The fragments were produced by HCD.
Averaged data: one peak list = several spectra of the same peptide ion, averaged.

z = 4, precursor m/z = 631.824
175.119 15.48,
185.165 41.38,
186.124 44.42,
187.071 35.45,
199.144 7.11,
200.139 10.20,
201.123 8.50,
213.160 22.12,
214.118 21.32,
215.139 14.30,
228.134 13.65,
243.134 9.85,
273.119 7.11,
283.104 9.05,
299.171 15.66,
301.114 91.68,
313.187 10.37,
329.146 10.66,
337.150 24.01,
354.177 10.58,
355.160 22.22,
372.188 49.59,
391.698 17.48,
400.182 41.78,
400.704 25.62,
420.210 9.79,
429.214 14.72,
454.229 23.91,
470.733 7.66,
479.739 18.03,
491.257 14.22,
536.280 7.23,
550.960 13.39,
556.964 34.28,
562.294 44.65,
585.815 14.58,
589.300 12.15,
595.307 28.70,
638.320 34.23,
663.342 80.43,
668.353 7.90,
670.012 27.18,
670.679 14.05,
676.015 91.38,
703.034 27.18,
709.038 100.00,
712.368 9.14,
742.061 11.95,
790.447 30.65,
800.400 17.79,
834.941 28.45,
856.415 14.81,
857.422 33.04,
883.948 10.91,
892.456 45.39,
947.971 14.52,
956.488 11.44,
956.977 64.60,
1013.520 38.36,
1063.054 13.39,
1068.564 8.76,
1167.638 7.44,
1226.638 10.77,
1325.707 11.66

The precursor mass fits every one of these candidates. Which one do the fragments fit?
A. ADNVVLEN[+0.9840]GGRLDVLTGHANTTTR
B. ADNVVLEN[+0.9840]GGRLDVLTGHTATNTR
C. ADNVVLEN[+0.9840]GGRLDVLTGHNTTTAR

B; ADNVVLEN[+0.9840]GGRLDVLTGHTATNTR.

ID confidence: 0.99
Assignments:
175.119 → y1
185.165 → internal VL-CO
186.124 → internal NV-CO
187.071 → b2
199.144 → internal VV
213.160 → internal VL
214.118 → internal NV
215.139 → internal LT
243.134 → internal LE
273.119 → a3
283.104 → b3-H2O
301.114 → b3
313.187 → internal NVV
329.146 → internal DNV
372.188 → a4
391.698 → y7-H2O(2+)
400.182 → b4
400.704 → y7(2+)
420.210 → y8-H2O(2+)
429.214 → y8(2+)
470.733 → y9-H2O(2+)
479.739 → y9(2+)
491.257 → y4
536.280 → y10(2+)
556.964 → y16(3+)
562.294 → y5
585.815 → y11(2+)
595.307 → y17(3+)
638.320 → y18(3+)
663.342 → y6
676.015 → y19(3+)
709.038 → y20(3+)
712.368 → b21(3+)
742.061 → y21(3+)
800.400 → y7
834.941 → y16(2+)
857.422 → y8
883.948 → y17-NH3(2+)
892.456 → y17(2+)
947.971 → y18-H2O(2+)
956.977 → y18(2+)
1013.520 → y19(2+)
1063.054 → y20(2+)